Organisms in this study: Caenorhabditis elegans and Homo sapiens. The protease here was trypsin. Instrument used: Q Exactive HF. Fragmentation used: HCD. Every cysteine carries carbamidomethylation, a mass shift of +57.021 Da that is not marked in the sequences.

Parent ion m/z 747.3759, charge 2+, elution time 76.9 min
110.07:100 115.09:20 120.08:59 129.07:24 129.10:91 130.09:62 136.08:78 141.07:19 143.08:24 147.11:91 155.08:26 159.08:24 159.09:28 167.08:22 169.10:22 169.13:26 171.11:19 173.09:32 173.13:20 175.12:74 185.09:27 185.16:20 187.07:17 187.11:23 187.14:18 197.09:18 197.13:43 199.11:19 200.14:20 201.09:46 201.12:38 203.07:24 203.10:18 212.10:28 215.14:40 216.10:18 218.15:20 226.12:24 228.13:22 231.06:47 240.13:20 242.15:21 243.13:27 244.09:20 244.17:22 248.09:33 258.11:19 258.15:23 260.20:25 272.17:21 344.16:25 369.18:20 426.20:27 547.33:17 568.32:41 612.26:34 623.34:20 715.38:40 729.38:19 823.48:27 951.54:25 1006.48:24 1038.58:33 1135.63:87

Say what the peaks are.
immonium F	120.08
y1-H2O+	129.10
y1-NH3+	130.09
immonium Y	136.08
y1+	147.11
a2+	203.07
int. SGA	216.10
b2+	231.06
y2+	244.17
y4+	547.33
y10++	568.32
y11-H2O++	623.34
y6+	823.48
y8+	951.54
y9+	1038.58
y10+	1135.63

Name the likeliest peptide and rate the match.
DDQPSGAYIFRPK
Certainty: 99%